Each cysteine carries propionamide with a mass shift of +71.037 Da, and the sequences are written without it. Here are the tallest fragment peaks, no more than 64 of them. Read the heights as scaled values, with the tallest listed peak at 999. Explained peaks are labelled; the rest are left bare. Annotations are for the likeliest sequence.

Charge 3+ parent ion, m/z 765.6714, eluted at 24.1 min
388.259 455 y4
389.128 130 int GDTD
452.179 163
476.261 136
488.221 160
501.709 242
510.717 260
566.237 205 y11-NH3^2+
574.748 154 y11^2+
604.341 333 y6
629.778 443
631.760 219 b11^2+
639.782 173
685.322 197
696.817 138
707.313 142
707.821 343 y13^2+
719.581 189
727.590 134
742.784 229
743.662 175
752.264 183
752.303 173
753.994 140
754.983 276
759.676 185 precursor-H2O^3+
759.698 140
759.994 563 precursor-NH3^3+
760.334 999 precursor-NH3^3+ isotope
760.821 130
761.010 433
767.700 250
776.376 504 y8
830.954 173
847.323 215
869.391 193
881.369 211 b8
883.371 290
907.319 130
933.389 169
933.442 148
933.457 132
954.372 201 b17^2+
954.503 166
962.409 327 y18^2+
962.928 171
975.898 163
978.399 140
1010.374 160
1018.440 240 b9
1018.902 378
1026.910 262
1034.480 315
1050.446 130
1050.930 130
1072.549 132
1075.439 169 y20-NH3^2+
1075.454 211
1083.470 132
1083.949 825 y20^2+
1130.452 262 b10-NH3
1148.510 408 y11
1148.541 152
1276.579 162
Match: KDQGGYTMHQ(+0.98)DQEGDTDAGLK
Est. probability: 65%
Other candidates: KDQ(+0.98)GGYTMHQDQEGDTDAGLK [10%]

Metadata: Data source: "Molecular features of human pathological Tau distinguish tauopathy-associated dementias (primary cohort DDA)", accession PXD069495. The sample was sourced from Homo sapiens. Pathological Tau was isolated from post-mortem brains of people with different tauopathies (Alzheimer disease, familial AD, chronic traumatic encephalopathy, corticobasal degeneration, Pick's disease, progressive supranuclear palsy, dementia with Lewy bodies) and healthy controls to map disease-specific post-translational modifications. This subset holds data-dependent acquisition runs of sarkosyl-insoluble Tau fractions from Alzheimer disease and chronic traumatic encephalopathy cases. The sample: material: cerebral cortex; clinical group: Alzheimer disease; extract: sarkosyl-insoluble fraction. Proteolytic enzyme: trypsin. Instrument | timsTOF Pro.